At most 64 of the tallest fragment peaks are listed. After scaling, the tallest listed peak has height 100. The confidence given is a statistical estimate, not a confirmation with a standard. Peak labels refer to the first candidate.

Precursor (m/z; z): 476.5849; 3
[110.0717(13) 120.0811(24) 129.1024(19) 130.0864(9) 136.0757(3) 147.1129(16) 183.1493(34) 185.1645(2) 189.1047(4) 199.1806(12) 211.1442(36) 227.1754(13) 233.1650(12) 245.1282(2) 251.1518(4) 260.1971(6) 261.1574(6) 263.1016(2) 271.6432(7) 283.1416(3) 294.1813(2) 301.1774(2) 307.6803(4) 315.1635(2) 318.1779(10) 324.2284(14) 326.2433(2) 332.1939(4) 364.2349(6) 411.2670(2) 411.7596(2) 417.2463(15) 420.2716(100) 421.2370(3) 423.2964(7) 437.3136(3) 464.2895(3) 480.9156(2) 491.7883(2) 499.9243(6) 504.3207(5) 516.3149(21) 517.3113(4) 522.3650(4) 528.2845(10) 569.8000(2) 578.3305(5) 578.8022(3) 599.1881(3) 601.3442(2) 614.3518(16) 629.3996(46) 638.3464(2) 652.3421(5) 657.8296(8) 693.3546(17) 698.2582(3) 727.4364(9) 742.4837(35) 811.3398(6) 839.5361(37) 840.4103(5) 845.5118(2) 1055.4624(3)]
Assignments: y1 147.1129, y2 260.1971, y4 504.3207, y7 845.5118, y8 2+ 491.7883, y11 2+ 657.8296, b7 811.3398, y1-H2O 129.1024, y1-NH3 130.0864, a2 189.1047, imm H 110.0717, imm F 120.0811
Leading candidate: LCNDHEVLPFIK
Probability correct: 0.90
Alternative assignments: none found
Molecular formula: C65H102N16O18S; Mass error: +3.5 ppm; Intensity explained: 17%; Source protein: Heterogeneous nuclear ribonucleoprotein L-like (Hnrnpll, Q921F4); Observed mass: 1426.733 Da; Residues the ladder does not order: C2-D4, E6-V7, P9-F10

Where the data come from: The origin of the sample is Mus musculus. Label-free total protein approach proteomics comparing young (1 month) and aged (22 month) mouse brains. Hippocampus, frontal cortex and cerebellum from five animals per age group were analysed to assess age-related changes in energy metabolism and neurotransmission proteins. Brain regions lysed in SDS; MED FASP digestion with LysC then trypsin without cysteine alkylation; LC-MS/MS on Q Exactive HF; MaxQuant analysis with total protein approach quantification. Sample conditions: strain: C57BL/10J; extract: SDS lysate, MED FASP LysC and trypsin digest. Proteolytic enzyme: trypsin. Fragment spectra were generated by HCD and measured on Q Exactive HF.